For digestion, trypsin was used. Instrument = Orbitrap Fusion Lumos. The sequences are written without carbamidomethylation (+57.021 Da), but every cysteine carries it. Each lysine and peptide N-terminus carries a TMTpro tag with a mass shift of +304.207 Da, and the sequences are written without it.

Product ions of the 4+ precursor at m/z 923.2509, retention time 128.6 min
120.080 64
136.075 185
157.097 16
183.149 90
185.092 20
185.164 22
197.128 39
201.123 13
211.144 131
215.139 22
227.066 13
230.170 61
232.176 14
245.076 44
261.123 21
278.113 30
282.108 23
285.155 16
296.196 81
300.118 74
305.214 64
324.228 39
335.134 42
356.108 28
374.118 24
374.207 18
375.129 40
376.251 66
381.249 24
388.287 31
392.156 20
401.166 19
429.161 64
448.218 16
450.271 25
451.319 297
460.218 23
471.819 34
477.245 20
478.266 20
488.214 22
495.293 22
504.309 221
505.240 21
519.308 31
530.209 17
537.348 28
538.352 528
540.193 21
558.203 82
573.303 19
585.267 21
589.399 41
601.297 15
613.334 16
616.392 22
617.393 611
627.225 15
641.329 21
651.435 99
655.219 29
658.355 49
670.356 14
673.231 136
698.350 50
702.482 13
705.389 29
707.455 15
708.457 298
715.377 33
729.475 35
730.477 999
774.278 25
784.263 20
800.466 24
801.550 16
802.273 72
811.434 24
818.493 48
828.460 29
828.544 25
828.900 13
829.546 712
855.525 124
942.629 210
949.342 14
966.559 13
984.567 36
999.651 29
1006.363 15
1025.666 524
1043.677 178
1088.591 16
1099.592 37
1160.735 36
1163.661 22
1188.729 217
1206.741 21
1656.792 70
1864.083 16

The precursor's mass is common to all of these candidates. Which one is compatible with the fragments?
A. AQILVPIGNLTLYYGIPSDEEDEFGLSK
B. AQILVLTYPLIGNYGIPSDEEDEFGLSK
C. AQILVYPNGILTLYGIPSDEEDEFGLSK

B, sequence AQILVLTYPLIGNYGIPSDEEDEFGLSK. Counting the matched b and y ions gives 15 for A, 18 for B and 15 for C.

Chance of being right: 0.99
Peak annotations:
730.477 → b4
829.546 → b5
617.393 → b3
538.352 → y2
1025.666 → b7-18
708.457 → y4
451.319 → y1
504.309 → b2
1188.729 → b8-18
942.629 → b6
136.075 → Y immonium
1043.677 → b7
673.231 → internal PSDEED
211.144 → internal PL
855.525 → y5
651.435 → y3
183.149 → internal PL-28
558.203 → internal PSDEE
300.118 → internal PSD
1656.792 → y12
376.251 → b1
305.214 → intact tag
429.161 → internal PSDE
120.080 → F immonium
658.355 → internal PLIGNY
245.076 → internal DE
335.134 → internal GNY
589.399 → a3
197.128 → internal LT-18
324.228 → internal PLI
1099.592 → y7
984.567 → y6
278.113 → internal NY
356.108 → internal DEE-18
381.249 → internal PLIG
374.118 → internal DEE
282.108 → internal PSD-18
495.293 → internal PLIGN
215.139 → internal LT
261.123 → internal YP
1206.741 → b8
392.156 → internal GNYG
185.092 → internal PS
374.207 → internal YPL
448.218 → internal IGNY
801.550 → a5
157.097 → internal PS-28
1864.083 → b14
285.155 → internal IGN
702.482 → a4
966.559 → y6-18
227.066 → internal DE-18
828.900 → y12^2+
201.123 → internal LS